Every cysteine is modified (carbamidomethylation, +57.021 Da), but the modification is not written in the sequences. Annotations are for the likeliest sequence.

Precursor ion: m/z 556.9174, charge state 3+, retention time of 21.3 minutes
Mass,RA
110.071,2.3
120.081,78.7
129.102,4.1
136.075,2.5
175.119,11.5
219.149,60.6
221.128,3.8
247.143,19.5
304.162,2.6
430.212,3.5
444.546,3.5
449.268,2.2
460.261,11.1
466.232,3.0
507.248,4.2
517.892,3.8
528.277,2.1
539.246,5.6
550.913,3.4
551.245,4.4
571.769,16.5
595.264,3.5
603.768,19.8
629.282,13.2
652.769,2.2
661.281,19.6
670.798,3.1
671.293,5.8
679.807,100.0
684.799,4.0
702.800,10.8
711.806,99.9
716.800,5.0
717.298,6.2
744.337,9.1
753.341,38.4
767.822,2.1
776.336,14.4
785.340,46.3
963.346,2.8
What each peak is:
- y1, 175.12
- y2, 304.16
- y3, 460.26
- y6++, 430.21
- y8++, 539.25
- y9++, 603.77
- y10++, 661.28
- y11++, 711.81
- y12++, 785.34
- b2, 247.14
- y8-CH4SO++, 507.25
- y9-CH4SO++, 571.77
- y10-CH4SO++, 629.28
- y10-NH3++, 652.77
- y11-CH4SO++, 679.81
- y11-H2O++, 702.80
- y12-CH4SO++, 753.34
- y12-H2O++, 776.34
- a2, 219.15
- p-H2O+++, 550.91
- p-NH3+++, 551.25
- imm. H, 110.07
- imm. F, 120.08
Assignment: VFTDEM[Oxidation]AHFDRER, 0.99
Modifications: oxidation on M6
Formula: C71H105N21O24S
Cleavages seen: 9 of 12
From protein: Catalase (CAT, P04040)
Taxon: Homo sapiens
Measured neutral mass: 1667.730 Da

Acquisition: This sample is of Homo sapiens origin. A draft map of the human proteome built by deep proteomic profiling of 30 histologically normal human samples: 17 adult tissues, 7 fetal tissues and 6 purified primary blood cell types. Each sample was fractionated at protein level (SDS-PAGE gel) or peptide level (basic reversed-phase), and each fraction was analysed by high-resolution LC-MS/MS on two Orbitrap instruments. Sample details: clinical group: histologically normal; time: fetal; material: liver; extract: SDS-PAGE gel protein fractionation; method: gel fractionation, LTQ Orbitrap Velos; fraction: 10. Frag. method: HCD.